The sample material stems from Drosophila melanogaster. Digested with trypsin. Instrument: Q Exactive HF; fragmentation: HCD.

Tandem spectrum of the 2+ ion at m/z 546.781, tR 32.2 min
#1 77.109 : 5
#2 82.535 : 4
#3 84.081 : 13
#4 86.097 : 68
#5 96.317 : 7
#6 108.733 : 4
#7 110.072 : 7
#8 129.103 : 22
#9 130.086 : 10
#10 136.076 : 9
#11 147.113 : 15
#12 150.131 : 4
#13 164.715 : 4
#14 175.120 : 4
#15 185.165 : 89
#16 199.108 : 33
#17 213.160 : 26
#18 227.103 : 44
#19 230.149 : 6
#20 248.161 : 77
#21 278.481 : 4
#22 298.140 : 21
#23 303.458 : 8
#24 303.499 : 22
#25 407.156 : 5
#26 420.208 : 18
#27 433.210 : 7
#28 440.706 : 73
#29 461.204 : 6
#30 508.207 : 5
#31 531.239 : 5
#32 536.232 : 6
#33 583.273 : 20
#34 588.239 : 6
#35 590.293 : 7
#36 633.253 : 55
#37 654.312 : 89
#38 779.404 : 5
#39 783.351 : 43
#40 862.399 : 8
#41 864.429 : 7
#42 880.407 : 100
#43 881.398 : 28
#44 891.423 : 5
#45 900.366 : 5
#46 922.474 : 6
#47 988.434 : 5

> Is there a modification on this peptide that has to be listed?
Negative.

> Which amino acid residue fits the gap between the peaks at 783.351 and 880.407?
Spacing 97.056 -> proline (P), residue mass 97.053.

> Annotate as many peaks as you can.
147.113: y1 | 248.161: y2 | 420.208: y4 | 583.273: y5 | 654.312: y6 | 783.351: y7 | 880.407: y8 | 440.706: y8++ | 213.160: b2 | 129.103: y1-H2O | 130.086: y1-NH3 | 230.149: y2-H2O | 862.399: y8-H2O | 185.165: a2 | 199.108: internal PE-CO | 227.103: internal PE | 298.140: internal PEA | 407.156: internal AYGD | 461.204: internal PEAY | 633.253: internal PEAYGD | 84.081: imm K-NH3 | 86.097: imm L/I | 136.076: imm Y

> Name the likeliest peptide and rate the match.
LVPEAYGDTK
Probability: 0.99
Alternative assignments: -

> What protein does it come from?
Cysteine--tRNA ligase, cytoplasmic (CysRS, Q7KN90), residues 278 to 287.

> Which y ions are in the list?
y1, y2, y4, y5, y6, y7 and y8.

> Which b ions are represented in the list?
b2.

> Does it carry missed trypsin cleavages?
None.